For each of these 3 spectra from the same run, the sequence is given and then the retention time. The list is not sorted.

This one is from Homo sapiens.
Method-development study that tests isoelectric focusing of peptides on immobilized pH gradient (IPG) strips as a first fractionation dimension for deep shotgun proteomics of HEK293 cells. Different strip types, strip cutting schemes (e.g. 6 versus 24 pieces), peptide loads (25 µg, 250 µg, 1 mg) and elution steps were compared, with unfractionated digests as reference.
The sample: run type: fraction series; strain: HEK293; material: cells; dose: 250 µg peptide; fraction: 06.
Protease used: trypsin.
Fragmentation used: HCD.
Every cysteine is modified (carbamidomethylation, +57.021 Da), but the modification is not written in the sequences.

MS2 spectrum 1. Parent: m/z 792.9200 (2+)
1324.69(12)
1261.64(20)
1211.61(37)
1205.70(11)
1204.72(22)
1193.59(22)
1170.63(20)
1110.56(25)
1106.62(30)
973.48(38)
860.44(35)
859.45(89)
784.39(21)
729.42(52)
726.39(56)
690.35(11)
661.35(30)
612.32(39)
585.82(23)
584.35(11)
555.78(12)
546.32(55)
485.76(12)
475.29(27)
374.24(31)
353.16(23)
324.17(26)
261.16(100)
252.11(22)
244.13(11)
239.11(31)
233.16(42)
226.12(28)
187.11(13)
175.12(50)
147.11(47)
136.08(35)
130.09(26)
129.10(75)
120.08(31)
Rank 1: FLITHNPTN(deam)ATLNK
Confidence in the match: probable
Could also be: FLITHNPTNATLN(deam)K [unlikely]
Localization is not certain.
Peaks accounted for (best match): 261.16 [b2], 859.45 [y8], 129.10 [y1-H2O], 726.39 [b6], 546.32 [y5], 147.11 [y1], 233.16 [a2], 973.48 [y9], 1211.61 [b11], 120.08 [F immonium], 239.11 [internal TH], 374.24 [b3], 661.35 [y6], 475.29 [b4], 130.09 [y1-NH3], 1110.56 [b10], 353.16 [internal THN], 252.11 [internal HN], 1193.59 [b11-H2O], 555.78 [b10^2+], 1324.69 [b12], 244.13 [y2-NH3]
Eluted at 79.4 min

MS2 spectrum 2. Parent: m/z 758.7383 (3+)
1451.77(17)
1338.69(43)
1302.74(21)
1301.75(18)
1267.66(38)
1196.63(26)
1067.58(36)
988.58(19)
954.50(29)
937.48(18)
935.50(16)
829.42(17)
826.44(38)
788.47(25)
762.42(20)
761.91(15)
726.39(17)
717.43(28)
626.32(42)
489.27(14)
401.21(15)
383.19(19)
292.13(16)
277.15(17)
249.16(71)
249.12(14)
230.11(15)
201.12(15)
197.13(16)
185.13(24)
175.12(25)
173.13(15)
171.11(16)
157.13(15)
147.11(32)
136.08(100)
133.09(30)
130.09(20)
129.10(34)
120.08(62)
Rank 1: IYQTFVALAAQ(deam)LQSIHENVK
Confidence in the match: confident
Could also be: nothing close
Peaks accounted for: 136.08 [Y immonium], 249.16 [a2], 120.08 [F immonium], 1338.69 [y12], 626.32 [y5], 1267.66 [y11], 826.44 [y7], 1067.58 [y9], 129.10 [y1-H2O], 147.11 [y1], 954.50 [y8], 1196.63 [y10], 185.13 [internal AL], 762.42 [y14^2+ isotope], 130.09 [y1-NH3], 937.48 [y8-NH3], 726.39 [y13^2+], 277.15 [b2], 1451.77 [y13], 292.13 [internal YQ], 171.11 [internal VA], 935.50 [y17^2+], 230.11 [internal QT], 157.13 [internal AL-CO], 761.91 [y14^2+], 173.13 [internal SI-CO], 201.12 [internal SI], 249.12 [internal TF], 489.27 [y4]
Eluted at 194.2 min

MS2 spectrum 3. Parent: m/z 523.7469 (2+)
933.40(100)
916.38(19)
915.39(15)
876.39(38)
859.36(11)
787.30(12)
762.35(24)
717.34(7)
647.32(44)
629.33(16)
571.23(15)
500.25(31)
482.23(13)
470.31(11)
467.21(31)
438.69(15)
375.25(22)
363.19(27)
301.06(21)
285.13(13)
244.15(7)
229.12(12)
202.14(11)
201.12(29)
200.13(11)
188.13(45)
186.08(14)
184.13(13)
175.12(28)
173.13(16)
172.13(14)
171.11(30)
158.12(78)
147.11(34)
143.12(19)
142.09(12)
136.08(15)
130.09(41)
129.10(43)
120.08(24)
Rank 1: LGNDFHTN(deam)K
Confidence in the match: confident
Could also be: nothing close
Peaks accounted for: 933.40 [y8], 647.32 [y5], 129.10 [y1-H2O], 130.09 [y1-NH3], 876.39 [y7], 147.11 [y1], 467.21 [y8^2+], 500.25 [y4], 171.11 [b2], 363.19 [y3], 120.08 [F immonium], 762.35 [y6], 143.12 [a2], 916.38 [y8-NH3], 915.39 [y8-H2O], 438.69 [y7^2+], 285.13 [internal FH], 482.23 [y4-H2O], 859.36 [y7-NH3]
Eluted at 32.1 min